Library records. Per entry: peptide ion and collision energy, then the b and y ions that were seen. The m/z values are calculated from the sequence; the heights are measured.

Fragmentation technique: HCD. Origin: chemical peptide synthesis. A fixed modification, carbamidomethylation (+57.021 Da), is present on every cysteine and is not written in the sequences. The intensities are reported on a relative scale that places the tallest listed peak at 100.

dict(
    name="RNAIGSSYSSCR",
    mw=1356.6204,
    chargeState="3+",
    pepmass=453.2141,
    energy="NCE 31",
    peak_mz=[175.12, 228.14, 255.11, 335.15, 336.64, 342.19, 422.18, 455.27, 509.21, 512.29, 599.33, 672.28, 686.36, 759.31, 849.42, 903.36],
    ab=[25, 4, 3, 5, 3, 33, 30, 17, 100, 31, 16, 32, 29, 9, 2, 3],
    ion=["y1", "b4^2", "y4^2", "y2", "y5^2", "b3", "y3", "b4", "y4", "b5", "b6", "y5", "b7", "y6", "b8", "y8"]
)

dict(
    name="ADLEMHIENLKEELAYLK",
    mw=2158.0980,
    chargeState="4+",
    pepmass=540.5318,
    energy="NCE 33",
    peak_mz=[147.11, 187.07, 260.20, 423.26, 494.30, 497.28, 533.96, 553.83, 577.64, 607.38, 610.85, 620.66, 658.35, 675.37, 696.69, 712.35, 731.91, 736.42, 800.44, 833.41, 865.47, 865.96, 930.48, 993.56, 1220.69, 1349.73],
    ab=[73, 86, 50, 26, 30, 20, 38, 7, 60, 16, 16, 40, 100, 26, 80, 5, 58, 31, 76, 12, 97, 64, 37, 28, 7, 10],
    ion=["y1", "b2", "y2", "y3", "y4", "y8^2", "y13^3", "y9^2", "y14^3", "y5", "y10^2", "y15^3", "y16^3", "y11^2", "y17^3", "b12^2", "y12^2", "y6", "y13^2", "b14^2", "y7", "y14^2", "y15^2", "y8", "y10", "y11"]
)

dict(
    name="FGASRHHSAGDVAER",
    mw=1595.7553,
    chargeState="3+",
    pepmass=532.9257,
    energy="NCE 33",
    peak_mz=[175.12, 205.10, 375.20, 397.20, 440.71, 471.23, 474.27, 476.23, 504.74, 519.27, 539.75, 562.26, 589.29, 611.79, 617.81, 646.32, 647.31, 656.33, 661.32, 696.84, 711.83, 717.35, 725.35, 793.39, 804.38],
    ab=[23, 20, 11, 51, 62, 36, 29, 13, 5, 10, 9, 26, 11, 12, 5, 50, 17, 60, 24, 38, 14, 69, 100, 11, 72],
    ion=["y1", "b2", "y3", "b7^2", "b8^2", "y9^2", "y4", "b9^2", "b10^2", "b5", "y10^2", "b11^2", "y5", "b12^2", "y11^2", "y6", "b13^2", "b6", "y12^2", "y13^2", "b14^2", "y7", "y14^2", "b7", "y8"]
)

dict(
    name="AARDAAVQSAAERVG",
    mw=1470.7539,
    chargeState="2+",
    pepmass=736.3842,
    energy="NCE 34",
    peak_mz=[143.08, 175.11, 299.18, 331.21, 414.21, 460.25, 471.24, 485.25, 506.76, 531.29, 556.28, 602.33, 649.33, 655.35, 665.35, 689.36, 698.87, 783.41, 817.42, 870.44, 916.48, 941.48, 987.52, 1012.52, 1058.56, 1141.56, 1173.59],
    ab=[16, 14, 25, 42, 48, 11, 10, 12, 8, 13, 15, 10, 100, 39, 13, 44, 18, 26, 61, 16, 52, 21, 39, 17, 62, 34, 50],
    ion=["b2", "y2", "b3", "y3", "b4", "y4", "b10^2", "b5", "b11^2", "y5", "b6", "y6", "b13^2", "b7", "y13^2", "y7", "b14^2", "b8", "y8", "b9", "y9", "b10", "y10", "b11", "y11", "b12", "y12"]
)

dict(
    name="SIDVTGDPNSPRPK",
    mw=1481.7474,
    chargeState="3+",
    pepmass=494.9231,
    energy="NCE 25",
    peak_mz=[201.12, 244.17, 316.15, 398.23, 415.22, 455.74, 484.25, 497.32, 534.78, 584.31, 641.82, 795.45, 967.50, 1068.54],
    ab=[21, 2, 22, 22, 3, 3, 8, 4, 42, 19, 100, 24, 5, 7],
    ion=["b2", "y2", "b3", "y7^2", "b4", "y8^2", "y9^2", "y4", "y10^2", "y11^2", "y12^2", "y7", "y9", "y10"]
)

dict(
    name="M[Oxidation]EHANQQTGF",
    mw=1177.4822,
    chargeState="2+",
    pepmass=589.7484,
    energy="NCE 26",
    peak_mz=[166.09, 223.11, 277.09, 324.16, 364.15, 428.17, 452.21, 478.70, 485.18, 507.21, 580.27, 599.22, 727.28, 855.34, 902.41, 956.39, 1013.41],
    ab=[48, 67, 2, 53, 16, 43, 8, 69, 9, 17, 5, 16, 44, 100, 2, 41, 23],
    ion=["y1", "y2", "b2", "y3", "b6^2", "b7^2", "y4", "b8^2", "b4", "b9^2", "y5", "b5", "b6", "b7", "y8", "b8", "b9"]
)

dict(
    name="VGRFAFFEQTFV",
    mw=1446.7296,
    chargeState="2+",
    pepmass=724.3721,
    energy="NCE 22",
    peak_mz=[118.09, 157.10, 265.15, 313.20, 366.20, 413.22, 460.27, 477.75, 494.26, 531.30, 541.77, 592.30, 623.30, 646.33, 665.83, 674.84, 678.37, 770.37, 825.44, 917.44, 954.48, 1082.54, 1135.55, 1183.59, 1330.66, 1348.67],
    ab=[2, 1, 63, 5, 18, 1, 2, 5, 11, 13, 27, 100, 7, 1, 46, 2, 22, 6, 19, 3, 20, 27, 1, 41, 3, 1],
    ion=["y1", "b2", "y2", "b3", "y3", "b7^2", "b4", "b8^2", "y4", "b5", "b9^2", "b10^2", "y5", "y10^2", "b11^2", "y11^2", "b6", "y6", "b7", "y7", "b8", "b9", "y9", "b10", "b11", "y11"]
)

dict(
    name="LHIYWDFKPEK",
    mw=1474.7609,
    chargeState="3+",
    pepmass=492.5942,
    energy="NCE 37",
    peak_mz=[147.11, 187.11, 251.15, 324.69, 357.19, 364.23, 373.21, 475.24, 501.30, 527.30, 556.77, 648.37, 713.38, 763.40, 828.40, 949.48, 975.47, 1112.54],
    ab=[18, 1, 100, 9, 1, 39, 83, 2, 13, 6, 2, 9, 1, 12, 3, 9, 1, 3],
    ion=["y1", "y3^2", "b2", "y5^2", "b5^2", "b3", "y3", "y7^2", "y4", "b4", "y8^2", "y5", "b5", "y6", "b6", "y7", "b7", "y8"]
)

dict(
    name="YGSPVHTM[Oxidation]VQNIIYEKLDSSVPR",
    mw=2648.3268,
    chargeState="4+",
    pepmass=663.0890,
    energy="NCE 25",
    peak_mz=[175.12, 221.09, 272.17, 308.12, 436.24, 445.20, 451.26, 458.27, 494.73, 515.78, 545.30, 554.63, 558.76, 597.31, 615.78, 626.31, 653.85, 660.33, 664.01, 670.35, 672.32, 710.40, 716.04, 728.87, 767.42, 773.42, 781.41, 810.42, 829.43, 831.45, 880.98, 988.46, 1005.02, 1030.55, 1193.62, 1230.56],
    ab=[2, 41, 8, 19, 4, 4, 7, 3, 3, 6, 6, 5, 10, 32, 18, 3, 87, 14, 58, 7, 22, 17, 10, 4, 39, 15, 55, 64, 100, 9, 6, 4, 5, 2, 4, 4],
    ion=["y1", "b2", "y2", "b3", "y11^3", "b8^2", "y8^2", "y4", "b9^2", "y9^2", "y5", "y14^3", "b10^2", "y10^2", "b11^2", "b16^3", "y11^2", "y6", "b17^3", "y17^3", "b12^2", "y12^2", "y18^3", "b13^2", "y13^2", "y7", "y20^3", "y21^3", "y22^3", "y14^2", "y15^2", "b9", "y17^2", "y9", "y10", "b11"]
)